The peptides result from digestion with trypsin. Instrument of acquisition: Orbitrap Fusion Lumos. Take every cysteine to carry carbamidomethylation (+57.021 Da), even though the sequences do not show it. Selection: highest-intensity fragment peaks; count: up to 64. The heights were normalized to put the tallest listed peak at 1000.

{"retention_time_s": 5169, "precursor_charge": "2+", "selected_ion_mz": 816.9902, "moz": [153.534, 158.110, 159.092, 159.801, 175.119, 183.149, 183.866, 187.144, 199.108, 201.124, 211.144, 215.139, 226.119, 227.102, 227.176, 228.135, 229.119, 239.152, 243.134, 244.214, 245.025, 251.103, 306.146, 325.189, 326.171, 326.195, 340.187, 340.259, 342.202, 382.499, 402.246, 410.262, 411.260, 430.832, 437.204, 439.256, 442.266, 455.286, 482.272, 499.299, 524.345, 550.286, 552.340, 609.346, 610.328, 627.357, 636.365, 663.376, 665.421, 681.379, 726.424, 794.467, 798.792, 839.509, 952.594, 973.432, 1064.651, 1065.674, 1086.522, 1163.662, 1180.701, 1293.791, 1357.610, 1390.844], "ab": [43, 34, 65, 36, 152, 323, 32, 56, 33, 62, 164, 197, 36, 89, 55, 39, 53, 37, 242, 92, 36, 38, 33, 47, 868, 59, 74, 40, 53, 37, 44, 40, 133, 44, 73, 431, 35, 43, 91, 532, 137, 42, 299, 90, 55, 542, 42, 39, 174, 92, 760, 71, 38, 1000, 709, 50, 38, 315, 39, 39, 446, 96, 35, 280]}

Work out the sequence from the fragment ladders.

With m/z 816.9902 and charge 2+, the precursor has a neutral mass of 1631.966 Da.

In the y series, reading runs from the C-terminus and begins at water plus a proton (19.018):
y1 175.119: +156.101 = R
y3 402.246: +227.127 = a gap that fits A + R, or L/I + N, or Q + V (order open)
y4 499.299: +97.053 = P
y5 627.357: +128.058 = Q
y6 726.424: +99.067 = V
y7 839.509: +113.085 = L/I
y8 952.594: +113.085 = L/I
y9 1065.674: +113.080 = L/I
y10 1180.701: +115.027 = D
y11 1293.791: +113.090 = L/I
y12 1390.844: +97.053 = P
Taking the last y ion from MH+ leaves 242.13 = a gap that fits E + L/I, or K + N (order open)

Starting from a proton (1.007), the b series reads from the N-terminus:
b2 243.134: +242.127 = a gap that fits E + L/I, or K + N (order open)
b3 340.187: +97.053 = P
b ion 681.379: +341.192 = unidentified residues
b ion 794.467: +113.088 = L/I

What the steps support is <242.127>PLDLLLVQP<227.127>R; they leave the rest open. Read L as L or I.

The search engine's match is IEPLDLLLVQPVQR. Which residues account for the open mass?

IE accounts for the 242.127 gap (calc. 242.127).
VQ accounts for the 227.127 gap (calc. 227.127).
The whole peptide comes to 1631.961 Da, against 1631.966 measured.

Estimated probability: 99%
Labelled peaks: 175.119 (y1); 183.149 (internal PL-CO); 199.108 (internal EP-CO); 201.124 (internal LD-CO); 211.144 (internal PL); 215.139 (a2); 226.119 (internal QP); 227.102 (internal EP); 227.176 (internal LL); 228.135 (internal VQ); 229.119 (internal LD); 243.134 (b2); 325.189 (internal VQP); 326.171 (internal PLD); 340.187 (b3); 340.259 (internal LLL); 342.202 (internal LDL); 402.246 (y3); 439.256 (internal PLDL); 455.286 (internal LDLL); 482.272 (y4-NH3); 499.299 (y4); 550.286 (b5-H2O); 552.340 (internal PLDLL); 610.328 (y5-NH3); 627.357 (y5); 663.376 (b6-H2O); 665.421 (internal PLDLLL); 681.379 (b6); 726.424 (y6); 794.467 (b7); 839.509 (y7); 952.594 (y8); 1065.674 (y9); 1180.701 (y10); 1293.791 (y11); 1390.844 (y12)